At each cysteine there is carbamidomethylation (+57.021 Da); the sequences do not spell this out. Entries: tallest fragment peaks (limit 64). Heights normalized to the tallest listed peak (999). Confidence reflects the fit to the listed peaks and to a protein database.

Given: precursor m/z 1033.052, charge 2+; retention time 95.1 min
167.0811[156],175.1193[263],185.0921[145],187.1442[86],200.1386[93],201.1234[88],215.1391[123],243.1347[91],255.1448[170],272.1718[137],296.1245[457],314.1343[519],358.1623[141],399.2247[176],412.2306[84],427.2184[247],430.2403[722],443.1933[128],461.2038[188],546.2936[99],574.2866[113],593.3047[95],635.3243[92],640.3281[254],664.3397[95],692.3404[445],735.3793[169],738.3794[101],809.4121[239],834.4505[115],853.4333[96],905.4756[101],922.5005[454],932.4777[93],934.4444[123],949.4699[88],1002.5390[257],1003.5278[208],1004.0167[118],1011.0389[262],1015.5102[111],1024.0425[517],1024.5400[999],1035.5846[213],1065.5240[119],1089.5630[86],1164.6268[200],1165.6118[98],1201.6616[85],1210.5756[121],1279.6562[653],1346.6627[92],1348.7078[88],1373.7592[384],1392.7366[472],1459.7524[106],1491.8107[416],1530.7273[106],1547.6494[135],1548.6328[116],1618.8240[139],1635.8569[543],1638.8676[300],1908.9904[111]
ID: RPFGISALIVGFDFDGTPR, probability 0.90
Modifications: none; Theoretical neutral mass: 2064.0793 Da; Intensity explained: 33%; Backbone bonds with an ion: 5 of 18; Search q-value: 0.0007; Order not shown by the fragments: P2-D13, F14-D15, G16-T17
Marked peaks: 175.1193 -> y1 | 272.1718 -> y2 | 430.2403 -> y4 | 692.3404 -> y6 | 1908.9904 -> y18 | 1373.7592 -> b13 | 1635.8569 -> b15 | 255.1448 -> y2-NH3 | 412.2306 -> y4-H2O | 1618.8240 -> b15-NH3 | 1024.0425 -> precursor-H2O 2+ | 1024.5400 -> precursor-NH3 2+

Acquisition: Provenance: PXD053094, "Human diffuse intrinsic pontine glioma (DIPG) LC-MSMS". The origin of the sample is Homo sapiens. Whole-cell lysates of DIPG cells immunoprecipitated with anti-Flag affinity gel, eluates run on SDS-PAGE, Coomassie-stained bands excised, in-gel digested and analysed by LC-MS/MS on a Q Exactive HF; database search against human UniProt at 1% FDR. Sample details: material: anti-Flag immunoprecipitate from whole-cell lysate; extract: Flag affinity pull-down, SDS-PAGE gel bands. Cleavage enzyme: trypsin. Instrument and fragmentation method: Q Exactive HF, HCD.